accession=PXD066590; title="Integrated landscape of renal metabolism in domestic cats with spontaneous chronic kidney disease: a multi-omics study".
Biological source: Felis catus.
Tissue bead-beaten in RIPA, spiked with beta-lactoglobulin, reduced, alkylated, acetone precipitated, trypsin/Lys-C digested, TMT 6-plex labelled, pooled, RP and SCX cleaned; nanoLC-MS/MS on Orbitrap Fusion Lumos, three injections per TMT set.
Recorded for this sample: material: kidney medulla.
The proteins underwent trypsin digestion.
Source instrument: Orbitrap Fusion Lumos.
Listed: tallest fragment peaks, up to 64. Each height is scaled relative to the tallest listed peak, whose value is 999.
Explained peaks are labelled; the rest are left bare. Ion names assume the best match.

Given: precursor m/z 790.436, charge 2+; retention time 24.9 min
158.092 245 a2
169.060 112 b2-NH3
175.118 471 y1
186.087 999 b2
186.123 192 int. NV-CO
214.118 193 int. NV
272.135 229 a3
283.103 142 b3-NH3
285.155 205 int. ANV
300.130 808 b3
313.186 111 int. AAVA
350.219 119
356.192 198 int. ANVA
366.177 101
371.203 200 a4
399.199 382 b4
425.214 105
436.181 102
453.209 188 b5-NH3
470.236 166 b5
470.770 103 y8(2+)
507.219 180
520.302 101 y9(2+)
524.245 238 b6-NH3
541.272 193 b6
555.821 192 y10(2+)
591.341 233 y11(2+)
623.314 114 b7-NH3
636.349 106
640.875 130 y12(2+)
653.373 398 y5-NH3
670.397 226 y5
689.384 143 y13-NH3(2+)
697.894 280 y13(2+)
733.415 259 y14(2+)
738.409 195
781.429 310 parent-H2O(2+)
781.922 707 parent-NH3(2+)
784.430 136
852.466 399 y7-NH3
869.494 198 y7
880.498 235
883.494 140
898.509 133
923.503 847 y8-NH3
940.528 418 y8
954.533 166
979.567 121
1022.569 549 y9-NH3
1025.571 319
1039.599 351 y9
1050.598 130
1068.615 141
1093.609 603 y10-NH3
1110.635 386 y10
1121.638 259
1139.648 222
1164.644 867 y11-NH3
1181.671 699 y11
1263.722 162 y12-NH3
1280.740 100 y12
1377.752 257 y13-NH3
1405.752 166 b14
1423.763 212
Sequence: NANVAAVAAQPLRER (prob. 0.99)
Mods: none | Calculated mass: 1578.8590 Da | Matched intensity: 82% | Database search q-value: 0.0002 | From protein: Apolipoprotein E (NOP53, A0ABI7Y5R7) | Taxon: Felis catus | Precursor neutral mass: 1578.857 Da | Stretches of unproven order: A9-Q10, P11-E14